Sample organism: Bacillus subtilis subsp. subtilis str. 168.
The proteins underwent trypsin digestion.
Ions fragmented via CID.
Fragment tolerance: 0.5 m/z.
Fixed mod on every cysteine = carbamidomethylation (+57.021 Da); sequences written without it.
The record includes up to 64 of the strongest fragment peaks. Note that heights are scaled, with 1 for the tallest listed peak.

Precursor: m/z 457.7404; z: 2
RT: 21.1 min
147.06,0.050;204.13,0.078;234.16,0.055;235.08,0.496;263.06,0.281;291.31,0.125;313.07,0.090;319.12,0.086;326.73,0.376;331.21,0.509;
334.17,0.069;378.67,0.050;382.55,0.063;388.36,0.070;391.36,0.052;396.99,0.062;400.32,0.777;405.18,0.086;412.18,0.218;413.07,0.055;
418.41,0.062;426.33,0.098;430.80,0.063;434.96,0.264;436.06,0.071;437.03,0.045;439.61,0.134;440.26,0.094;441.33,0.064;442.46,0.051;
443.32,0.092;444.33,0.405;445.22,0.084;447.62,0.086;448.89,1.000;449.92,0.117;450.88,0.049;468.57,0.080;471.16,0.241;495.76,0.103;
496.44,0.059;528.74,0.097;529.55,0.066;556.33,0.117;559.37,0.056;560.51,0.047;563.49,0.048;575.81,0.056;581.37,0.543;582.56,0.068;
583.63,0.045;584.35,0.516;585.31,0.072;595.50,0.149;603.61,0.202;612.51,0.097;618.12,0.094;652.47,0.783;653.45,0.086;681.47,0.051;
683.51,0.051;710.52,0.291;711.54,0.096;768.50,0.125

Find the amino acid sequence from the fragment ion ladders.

In neutral form, the 2+ precursor at m/z 457.7404 has a mass of 913.466 Da.

Start at 19.018 (water plus a proton) and follow the y series from the C-terminus:
y1 147.06: +128.04 = K/Q
y2 234.16: +87.10 = S
y3 331.21: +97.05 = P
y4 444.33: +113.12 = L/I
y5 581.37: +137.04 = H
y6 652.47: +71.10 = A
End of the y ladder to MH+: 262.00 = possibly D + F, or D + M(+15.99), or M + M, or V + Y

The b series goes from the N-terminus, and its starting value is a proton (1.007):
b2 263.06: +262.05 = possibly D + F, or D + M(+15.99), or M + M, or V + Y
b3 334.17: +71.11 = A
b4 471.16: +136.99 = H
b5 584.35: +113.19 = L/I
b6 681.47: +97.12 = P
b7 768.50: +87.03 = S
Final b -> MH+ less water: 127.96 = K/Q

Sequence with mass gaps: (262.05 Da)AHLPS(K/Q). Mass does not tell L from I, so L stands for either.

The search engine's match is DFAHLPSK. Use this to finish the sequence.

262.05 = DF (calculated 262.095)
Peptide mass: 913.466 Da (calculated).

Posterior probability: 99%
Peak labels: [(147.06, "y1"), (234.16, "y2"), (235.08, "a2"), (263.06, "b2"), (291.31, "y5 2+"), (326.73, "y6 2+"), (331.21, "y3"), (334.17, "b3"), (400.32, "y7 2+"), (426.33, "y4-H2O"), (444.33, "y4"), (445.22, "y4 isotope"), (448.89, "precursor-H2O 2+"), (471.16, "b4"), (556.33, "a5"), (581.37, "y5"), (582.56, "y5 isotope"), (584.35, "b5"), (585.31, "b5 isotope"), (652.47, "y6"), (653.45, "y6 isotope"), (681.47, "b6"), (768.50, "b7")]